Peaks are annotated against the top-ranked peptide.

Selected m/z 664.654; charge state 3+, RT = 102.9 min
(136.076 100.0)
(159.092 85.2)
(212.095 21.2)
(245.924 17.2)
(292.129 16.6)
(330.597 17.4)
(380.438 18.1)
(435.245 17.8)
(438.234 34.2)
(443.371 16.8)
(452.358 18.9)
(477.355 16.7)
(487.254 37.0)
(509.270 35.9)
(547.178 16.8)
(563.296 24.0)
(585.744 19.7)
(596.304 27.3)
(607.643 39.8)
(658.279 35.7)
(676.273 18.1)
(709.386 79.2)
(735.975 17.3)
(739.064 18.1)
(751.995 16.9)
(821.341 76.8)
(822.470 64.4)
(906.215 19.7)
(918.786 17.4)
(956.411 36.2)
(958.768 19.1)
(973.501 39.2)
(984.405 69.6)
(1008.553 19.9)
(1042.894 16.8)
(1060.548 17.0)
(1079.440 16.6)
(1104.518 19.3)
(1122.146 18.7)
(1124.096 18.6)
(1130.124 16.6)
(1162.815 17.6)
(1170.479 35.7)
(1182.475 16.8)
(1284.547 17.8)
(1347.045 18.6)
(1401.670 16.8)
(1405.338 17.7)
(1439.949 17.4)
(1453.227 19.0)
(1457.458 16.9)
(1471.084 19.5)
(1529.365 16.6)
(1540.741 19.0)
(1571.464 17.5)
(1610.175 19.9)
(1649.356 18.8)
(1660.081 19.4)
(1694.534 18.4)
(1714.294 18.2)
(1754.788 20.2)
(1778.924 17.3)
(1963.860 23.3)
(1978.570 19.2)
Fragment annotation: 438.234 y3, 509.270 y4, 596.304 y5, 709.386 y6, 822.470 y7, 1008.553 y8, 658.279 b5, 821.341 b6, 984.405 b7, 1170.479 b8, 585.744 b8 2+, 956.411 a7, 292.129 internal QY, 136.076 immonium Y, 159.092 immonium W
Top candidate: DREEQYYWILSAYQK (prob. 99%)
Chemical formula: C92H130N22O28 | Intensity explained: 43% | Backbone bonds with an ion: 8 of 14 | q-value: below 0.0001 | Observed mass: 1990.940 Da

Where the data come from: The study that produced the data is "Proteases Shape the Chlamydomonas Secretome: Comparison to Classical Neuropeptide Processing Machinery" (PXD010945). Sample: Chlamydomonas reinhardtii. The sample: material: soluble secretome of mating gametes; extract: SDS-PAGE gel slice, tryptic digest. The peptides come from proteins digested with trypsin. The measurements were made on Orbitrap Fusion.